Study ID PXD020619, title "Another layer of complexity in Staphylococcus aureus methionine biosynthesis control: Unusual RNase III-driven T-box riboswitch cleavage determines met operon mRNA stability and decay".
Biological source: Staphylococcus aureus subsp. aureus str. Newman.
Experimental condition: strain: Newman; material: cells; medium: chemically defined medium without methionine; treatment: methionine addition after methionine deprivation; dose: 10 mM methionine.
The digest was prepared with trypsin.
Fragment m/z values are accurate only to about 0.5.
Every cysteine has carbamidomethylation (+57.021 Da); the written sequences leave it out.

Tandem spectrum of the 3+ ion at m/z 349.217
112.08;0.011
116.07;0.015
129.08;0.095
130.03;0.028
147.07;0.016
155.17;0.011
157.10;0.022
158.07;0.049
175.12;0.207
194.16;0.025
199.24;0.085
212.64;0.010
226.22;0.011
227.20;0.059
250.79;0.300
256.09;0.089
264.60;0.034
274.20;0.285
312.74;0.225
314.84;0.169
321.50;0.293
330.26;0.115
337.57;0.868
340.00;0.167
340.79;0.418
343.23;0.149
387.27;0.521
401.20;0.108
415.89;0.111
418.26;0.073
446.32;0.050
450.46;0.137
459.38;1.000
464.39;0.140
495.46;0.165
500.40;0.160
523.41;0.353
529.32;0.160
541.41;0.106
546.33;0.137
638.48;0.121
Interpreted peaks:
175.12  y1 +R
274.20  y2 +V
387.27  y3 +I
194.16  y3^2+
500.40  y4 +L
250.79  y4^2+
314.84  y5^2+ +K
415.89  y7^2+ +SD
459.38  y8^2+ +S
418.26  b4
546.33  b5 +K
330.26  b6^2+ +L
157.10  y1-H2O
158.07  y1-NH3
256.09  y2-H2O
450.46  y8-H2O^2+
401.20  b4-NH3
264.60  b5-H2O^2+
343.23  prec-H2O^3+
Likeliest peptide: KSSDKLIVR
Certainty: almost certain
Lower-ranked matches: none in contention
Chemical formula: C45H84N14O14
Monoisotopic mass: 1044.6291 Da
Matched intensity: 52%
Species: Staphylococcus aureus
Measured neutral mass: 1044.629 Da
Order not fixed by the main ion series: S3-D4